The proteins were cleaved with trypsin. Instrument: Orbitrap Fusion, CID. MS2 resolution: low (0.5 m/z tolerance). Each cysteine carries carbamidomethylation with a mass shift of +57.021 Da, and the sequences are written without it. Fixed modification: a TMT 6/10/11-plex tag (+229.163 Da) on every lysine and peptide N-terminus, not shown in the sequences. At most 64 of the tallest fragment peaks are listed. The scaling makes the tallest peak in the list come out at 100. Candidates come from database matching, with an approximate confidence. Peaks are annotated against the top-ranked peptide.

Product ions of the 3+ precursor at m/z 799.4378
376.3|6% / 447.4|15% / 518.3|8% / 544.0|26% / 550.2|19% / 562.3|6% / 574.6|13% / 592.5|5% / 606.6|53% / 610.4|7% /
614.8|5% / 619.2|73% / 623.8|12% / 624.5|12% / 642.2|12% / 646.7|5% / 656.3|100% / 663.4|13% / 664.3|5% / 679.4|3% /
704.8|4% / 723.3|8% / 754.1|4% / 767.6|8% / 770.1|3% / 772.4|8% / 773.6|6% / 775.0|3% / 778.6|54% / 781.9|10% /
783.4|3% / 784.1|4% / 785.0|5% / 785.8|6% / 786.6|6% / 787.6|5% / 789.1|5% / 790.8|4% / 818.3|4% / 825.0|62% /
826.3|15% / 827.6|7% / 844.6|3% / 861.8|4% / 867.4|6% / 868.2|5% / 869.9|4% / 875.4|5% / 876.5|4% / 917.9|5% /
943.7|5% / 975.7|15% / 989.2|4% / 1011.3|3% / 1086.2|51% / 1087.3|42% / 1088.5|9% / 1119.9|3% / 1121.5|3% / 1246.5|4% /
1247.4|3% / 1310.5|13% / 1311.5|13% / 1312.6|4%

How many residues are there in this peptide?
It contains 16 residues.

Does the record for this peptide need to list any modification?
Yes, the peptide is modified: oxidation on M2.

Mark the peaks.
376.3 y1; 447.4 y2; 550.2 b7^2; 562.3 y3; 606.6 b8^2; 656.3 b9^2; 663.4 y4; 664.3 y4 13C; 778.6 y11^2; 785.8 b11^2; 826.3 y5; 917.9 b13^2; 975.7 b14^2; 1086.2 y7; 1087.3 y7 13C; 1310.5 b9

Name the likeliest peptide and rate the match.
RM[Oxidation]LPPEELVPYYTDAK (99%)

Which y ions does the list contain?
y1, y2, y3, y4, y5, y7 and y11.

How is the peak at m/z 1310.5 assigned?
The ion b9 gives the peak at m/z 1310.5; it corresponds to the first 9 residues (RMLPPEELV), charge 1+.